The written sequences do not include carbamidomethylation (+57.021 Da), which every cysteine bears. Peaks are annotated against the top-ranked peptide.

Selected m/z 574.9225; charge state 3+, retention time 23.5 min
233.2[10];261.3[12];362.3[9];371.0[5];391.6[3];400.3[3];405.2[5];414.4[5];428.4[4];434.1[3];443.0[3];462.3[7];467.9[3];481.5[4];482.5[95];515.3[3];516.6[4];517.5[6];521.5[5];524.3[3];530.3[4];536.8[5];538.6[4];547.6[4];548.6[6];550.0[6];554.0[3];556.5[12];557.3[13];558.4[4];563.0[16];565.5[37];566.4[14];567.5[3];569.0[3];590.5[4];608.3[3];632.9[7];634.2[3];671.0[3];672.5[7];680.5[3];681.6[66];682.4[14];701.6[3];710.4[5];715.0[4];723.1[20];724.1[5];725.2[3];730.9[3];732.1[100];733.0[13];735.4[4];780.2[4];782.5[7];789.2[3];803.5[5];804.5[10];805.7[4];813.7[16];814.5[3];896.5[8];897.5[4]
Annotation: 233.2 [a2]; 261.3 [b2]; 362.3 [b3]; 414.4 [b8++]; 517.5 [y9++]; 632.9 [y12++]; 681.6 [y13++]; 723.1 [y14-H2O++]; 732.1 [y14++]; 782.5 [y6]; 804.5 [y15-H2O++]; 813.7 [y15++]; 896.5 [y8]; 897.5 [y8 isotope]
Ranking:
1. PYTPSSGHGGPSCYQK | near certain
Matched intensity: 42% | Cleavages seen: 7 of 15 | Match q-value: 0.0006 | From protein: Reactive oxygen species modulator 1 (A0A8W8N366) | Residues: 2-17 | Protein's organism: Magallana gigas | Order not shown by the fragments: S5-G7, P11-K16

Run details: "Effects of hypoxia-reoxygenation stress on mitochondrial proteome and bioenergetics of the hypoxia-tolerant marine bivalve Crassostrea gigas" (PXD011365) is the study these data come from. Taxon: Magallana gigas. Sample conditions: material: gill mitochondria; extract: phosphoprotein-enriched mitochondrial proteins. The digestion used trypsin. Fragmentation used: CID. Fragment tolerance: 0.5 m/z.